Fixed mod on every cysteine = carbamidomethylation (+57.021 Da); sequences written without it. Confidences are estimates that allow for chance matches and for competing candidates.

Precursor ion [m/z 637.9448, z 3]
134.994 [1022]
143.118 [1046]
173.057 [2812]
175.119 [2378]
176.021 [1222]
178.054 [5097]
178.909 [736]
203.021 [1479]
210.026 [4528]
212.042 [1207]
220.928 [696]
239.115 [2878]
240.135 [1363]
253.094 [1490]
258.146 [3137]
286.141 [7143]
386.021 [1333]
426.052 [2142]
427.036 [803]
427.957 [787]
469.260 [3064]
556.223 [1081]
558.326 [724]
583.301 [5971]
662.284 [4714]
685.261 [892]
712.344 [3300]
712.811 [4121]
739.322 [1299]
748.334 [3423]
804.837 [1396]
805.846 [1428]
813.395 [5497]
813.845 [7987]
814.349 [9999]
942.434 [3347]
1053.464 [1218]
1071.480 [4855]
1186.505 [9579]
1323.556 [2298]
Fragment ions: y_1 = 175.119 | y_3 = 469.260 | y_4 = 583.301 | y_5 = 712.344 | y_6 = 813.395 | y_7 = 942.434 | y_8 = 1071.480 | y_9 = 1186.505 | y_10 = 1323.556 | y_10²⁺ = 662.284 | y_11²⁺ = 712.811 | y_12²⁺ = 748.334 | y_13²⁺ = 813.845 | b_2 = 173.057 | b_3 = 286.141 | y_8-H2O = 1053.464 | y_12-H2O²⁺ = 739.322 | y_13-H2O²⁺ = 804.837 | a_3 = 258.146 | internal TH = 239.115 | internal HD = 253.094 | y_13²⁺ M+1 = 814.349
Rank 1: DGLMATHDEETENFFR
Probability: 99%
Modifications: none
Precursor mass error: +1.1 ppm
Bond coverage: 13 of 15
Measured neutral mass: 1910.813 Da
Order not shown by the fragments: D1-G2

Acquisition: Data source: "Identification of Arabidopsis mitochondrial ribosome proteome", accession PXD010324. The sample analysed here came from Arabidopsis thaliana. Recorded for this sample: material: purified mitochondria from flowers; dose: 100 mM KCl. Cleavage enzyme: trypsin. MS instrument: Q Exactive.